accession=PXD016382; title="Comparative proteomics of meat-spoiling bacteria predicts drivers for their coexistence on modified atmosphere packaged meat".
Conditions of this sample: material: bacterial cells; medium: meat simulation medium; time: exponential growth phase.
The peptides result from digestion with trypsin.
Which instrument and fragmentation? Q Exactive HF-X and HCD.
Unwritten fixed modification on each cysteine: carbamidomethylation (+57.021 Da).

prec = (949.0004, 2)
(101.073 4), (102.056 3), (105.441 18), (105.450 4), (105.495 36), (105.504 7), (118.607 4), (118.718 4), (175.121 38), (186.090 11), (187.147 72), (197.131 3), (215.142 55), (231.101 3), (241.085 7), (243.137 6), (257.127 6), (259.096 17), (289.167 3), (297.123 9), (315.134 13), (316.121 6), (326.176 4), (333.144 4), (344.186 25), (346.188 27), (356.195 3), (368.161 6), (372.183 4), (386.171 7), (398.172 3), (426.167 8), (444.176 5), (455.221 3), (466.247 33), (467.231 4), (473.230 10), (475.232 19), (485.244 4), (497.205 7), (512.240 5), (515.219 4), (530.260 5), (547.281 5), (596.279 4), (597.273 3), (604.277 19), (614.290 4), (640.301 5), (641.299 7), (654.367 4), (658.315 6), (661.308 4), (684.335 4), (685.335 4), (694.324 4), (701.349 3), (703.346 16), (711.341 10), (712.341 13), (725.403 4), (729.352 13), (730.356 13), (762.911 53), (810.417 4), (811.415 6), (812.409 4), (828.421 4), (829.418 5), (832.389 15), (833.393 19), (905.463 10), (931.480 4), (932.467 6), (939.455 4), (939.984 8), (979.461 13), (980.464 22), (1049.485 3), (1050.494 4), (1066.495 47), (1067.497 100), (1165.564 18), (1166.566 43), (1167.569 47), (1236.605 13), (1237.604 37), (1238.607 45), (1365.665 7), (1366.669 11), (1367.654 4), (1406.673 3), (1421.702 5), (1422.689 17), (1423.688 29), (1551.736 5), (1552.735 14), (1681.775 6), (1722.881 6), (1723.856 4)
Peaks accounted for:
ion	m/z
immonium E	102.056
y1	175.121
y6	654.367
y7	725.403
y14^2+	762.911
y15-18^2+	811.415
p-18^2+	939.984
b17	1722.881
Suggested sequence: SGLDGIRNEMVAPAPVDR
Match probability: 90%
PTMs: none
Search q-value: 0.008
Protein: Glutamine synthetase (glnA, A0AAW8RGU0)
Protein positions: 353-370
Measured neutral mass: 1895.986 Da
Order not shown by the fragments: S1-D4, G5-V11, P13-D17
Probably co-isolated: TLEEGQAVSFEVEEGNR/2 at m/z 947.46, with b2 215.142, y2 289.167, b3 344.186, y3 346.188, b4 473.230, y4 475.232, y5 604.277, b6 658.315, y6 703.346, b7 729.352, b8 828.421, y7 832.389, y8 979.461, y9 1066.495, y10 1165.564, y11 1236.605